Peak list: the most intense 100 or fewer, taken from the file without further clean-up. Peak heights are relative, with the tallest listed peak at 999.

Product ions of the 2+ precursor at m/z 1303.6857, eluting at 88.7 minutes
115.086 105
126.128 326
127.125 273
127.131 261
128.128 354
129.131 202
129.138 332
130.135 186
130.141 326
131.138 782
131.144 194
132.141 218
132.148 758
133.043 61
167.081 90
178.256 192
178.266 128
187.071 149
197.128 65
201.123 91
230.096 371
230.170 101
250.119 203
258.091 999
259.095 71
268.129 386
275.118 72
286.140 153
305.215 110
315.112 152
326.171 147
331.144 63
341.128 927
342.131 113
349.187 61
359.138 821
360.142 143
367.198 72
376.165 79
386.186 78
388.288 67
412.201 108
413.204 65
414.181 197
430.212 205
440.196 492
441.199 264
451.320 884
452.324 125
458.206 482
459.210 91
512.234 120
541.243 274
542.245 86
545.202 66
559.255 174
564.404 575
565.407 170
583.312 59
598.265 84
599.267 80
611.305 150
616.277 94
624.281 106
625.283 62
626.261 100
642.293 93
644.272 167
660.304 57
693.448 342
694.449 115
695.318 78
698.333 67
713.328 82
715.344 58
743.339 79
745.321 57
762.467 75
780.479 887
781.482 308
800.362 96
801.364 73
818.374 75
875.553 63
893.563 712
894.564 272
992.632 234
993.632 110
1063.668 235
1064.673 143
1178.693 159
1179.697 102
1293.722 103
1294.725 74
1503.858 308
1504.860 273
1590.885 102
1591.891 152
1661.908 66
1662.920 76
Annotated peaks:
- 451.32: y1
- 564.40: y2
- 693.45: y3
- 780.48: y4
- 893.56: y5
- 992.63: y6
- 1063.67: y7
- 1178.69: y8
- 1293.72: y9
- 1503.86: y11
- 1590.89: y12
- 187.07: b2
- 286.14: b3
- 644.27: b6
- 743.34: b7
- 762.47: y4-H2O
- 875.55: y5-H2O
- 268.13: b3-H2O
- 626.26: b6-H2O
- 616.28: a6
- 715.34: a7
- 326.17: int(EVP)
- 341.13: int(PC[Carbamidomethyl]T-H2O)
- 359.14: int(PC[Carbamidomethyl]T)
- 413.20: int(SPLD)
- 441.20: int(PLDD)
- 458.21: int(VPC[Carbamidomethyl]T)
- 512.23: int(PLDDA)
- 559.26: int(PC[Carbamidomethyl]TVT)
- 611.31: int(PLDDAV)
- 660.30: int(PC[Carbamidomethyl]TVTT)
- 133.04: C(cam) immonium
- 305.22: cleaved tag
- 126.13: reporter
- 127.13: reporter
- 127.13: reporter
- 128.13: reporter
- 129.13: reporter
- 129.14: reporter
- 130.14: reporter
- 130.14: reporter
- 131.14: reporter
- 131.14: reporter
- 132.14: reporter
- 132.15: reporter
- 342.13: int(PC[Carbamidomethyl]T-H2O) M+1
- 360.14: int(PC[Carbamidomethyl]T) M+1
- 452.32: y1 M+1
- 459.21: int(VPC[Carbamidomethyl]T) M+1
- 565.41: y2 M+1
- 694.45: y3 M+1
- 781.48: y4 M+1
- 894.56: y5 M+1
- 993.63: y6 M+1
- 1064.67: y7 M+1
- 1179.70: y8 M+1
- 1294.73: y9 M+1
- 1504.86: y11 M+1
- 1591.89: y12 M+1
Putative peptide: GEVPC[Carbamidomethyl]TVTTASPLDDAVLSELK[TMTpro] - 99%
PTMs: carbamidomethylation on C5 and a TMTpro tag on K22 | Calculated mass: 2605.3481 Da | Mass error: +3.3 ppm | Share of listed intensity explained: 73% | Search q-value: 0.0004 | Protein: ATP synthase peripheral stalk subunit OSCP, mitochondrial (Atp5po, Q9DB20) | Location: 137-158 | Order not fixed by the main ion series: G1-E2, P4-T6, T8-A10, P12-L13

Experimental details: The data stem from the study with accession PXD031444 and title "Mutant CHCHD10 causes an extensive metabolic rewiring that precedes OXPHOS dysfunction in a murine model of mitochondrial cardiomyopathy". Organism of origin: Mus musculus. Digestion of the proteins employed trypsin. MS2 spectra: HCD, acquired on Orbitrap Fusion Lumos.